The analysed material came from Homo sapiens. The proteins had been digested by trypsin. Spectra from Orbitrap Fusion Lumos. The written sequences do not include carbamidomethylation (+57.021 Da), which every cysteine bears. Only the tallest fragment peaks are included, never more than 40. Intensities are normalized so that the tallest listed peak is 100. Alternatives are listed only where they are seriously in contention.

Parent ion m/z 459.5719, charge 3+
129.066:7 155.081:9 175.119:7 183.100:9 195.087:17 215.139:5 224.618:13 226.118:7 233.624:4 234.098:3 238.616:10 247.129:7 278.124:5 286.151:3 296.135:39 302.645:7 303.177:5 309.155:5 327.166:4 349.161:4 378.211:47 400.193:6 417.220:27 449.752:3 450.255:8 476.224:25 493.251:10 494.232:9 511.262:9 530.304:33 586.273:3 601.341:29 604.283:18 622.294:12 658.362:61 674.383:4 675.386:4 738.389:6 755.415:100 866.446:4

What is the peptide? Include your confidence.
GHTPTQPGALNQR (high)

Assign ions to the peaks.
| m/z | ion |
|---|---|
| 129.066 | int(GA) |
| 155.081 | int(PG) |
| 175.119 | y1 |
| 195.087 | b2 |
| 226.118 | int(QP) |
| 238.616 | b5-18(2+) |
| 278.124 | b3-18 |
| 286.151 | y2-17 |
| 296.135 | b3 |
| 302.645 | b6-18(2+) |
| 303.177 | y2 |
| 309.155 | int(PTQ-18) |
| 327.166 | int(PTQ) |
| 378.211 | y7(2+) |
| 400.193 | y3-17 |
| 417.220 | y3 |
| 476.224 | b5-18 |
| 494.232 | b5 |
| 530.304 | y4 |
| 601.341 | y5 |
| 604.283 | b6-18 |
| 622.294 | b6 |
| 658.362 | y6 |
| 738.389 | y7-17 |
| 755.415 | y7 |
| 866.446 | y8-17 |

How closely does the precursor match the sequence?
Expected m/z 459.5725; deviation -1.3 ppm.

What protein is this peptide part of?
Basement membrane-specific heparan sulfate proteoglycan core protein (HSPG2, P98160), residues 648 to 660.

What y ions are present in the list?
y1, y2, y3, y4, y5, y6 and y7.

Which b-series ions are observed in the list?
b2, b3, b5 and b6.